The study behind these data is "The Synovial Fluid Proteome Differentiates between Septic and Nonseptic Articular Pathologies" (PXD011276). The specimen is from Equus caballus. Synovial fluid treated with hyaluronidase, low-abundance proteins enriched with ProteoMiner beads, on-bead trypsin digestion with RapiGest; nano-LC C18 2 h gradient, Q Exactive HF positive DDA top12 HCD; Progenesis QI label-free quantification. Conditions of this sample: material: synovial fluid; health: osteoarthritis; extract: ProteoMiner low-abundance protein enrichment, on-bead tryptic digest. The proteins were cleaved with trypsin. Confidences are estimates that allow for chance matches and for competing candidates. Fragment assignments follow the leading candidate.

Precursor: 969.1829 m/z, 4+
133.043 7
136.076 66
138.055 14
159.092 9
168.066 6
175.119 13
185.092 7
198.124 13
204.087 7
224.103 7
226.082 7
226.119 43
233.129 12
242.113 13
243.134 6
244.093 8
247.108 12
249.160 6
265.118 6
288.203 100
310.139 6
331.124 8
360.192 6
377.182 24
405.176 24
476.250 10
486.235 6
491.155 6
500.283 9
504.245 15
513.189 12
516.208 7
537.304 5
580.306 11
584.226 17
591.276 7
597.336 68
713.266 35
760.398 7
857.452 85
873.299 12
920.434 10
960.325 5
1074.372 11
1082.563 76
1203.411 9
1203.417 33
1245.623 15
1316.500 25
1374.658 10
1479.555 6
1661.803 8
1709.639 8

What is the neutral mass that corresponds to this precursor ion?
3872.702 Da = 4 × (m/z − 1.00728).

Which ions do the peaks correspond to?
y1 +R: 175.119
y2 +L: 288.203
y4 +PD: 500.283
y5 +P: 597.336
y6 +Y: 760.398
y7 +P: 857.452
y9 +PQ: 1082.563
y10 +Y: 1245.623
y11 +E: 1374.658
y14 +SSL: 1661.803
b4: 513.189
b5 +A: 584.226
b6 +E: 713.266
b7 +C[Carbamidomethyl]: 873.299
b8 +S: 960.325
b9 +N: 1074.372
b10 +E: 1203.417
b11 +L: 1316.500
b12 +Y: 1479.555
b14 +TE: 1709.639
y5-NH3: 580.306
int PS: 185.092
int PQ-CO: 198.124
int PSG-H2O: 224.103
int NE-H2O: 226.082
int PQ: 226.119
int PSG: 242.113
int EL: 243.134
int NE: 244.093
int YT-H2O: 247.108
int YT: 265.118
int PPD: 310.139
int SNE: 331.124
int PSGY: 405.176
int YPQP: 486.235
int EC[Carbamidomethyl]SN: 491.155
int PSGYV: 504.245
int PSGYVS: 591.276
imm C(cam): 133.043
imm Y: 136.076

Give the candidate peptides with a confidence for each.
  HSC[Carbamidomethyl]QAEC[Carbamidomethyl]SNELYTEPSGYVSSLEYPQPYPPDLR [very high, 99%]

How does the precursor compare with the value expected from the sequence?
The calculated m/z is 969.1806, so the error is +2.3 ppm.

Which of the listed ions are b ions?
b4, b5, b6, b7, b8, b9, b10, b11, b12 and b14.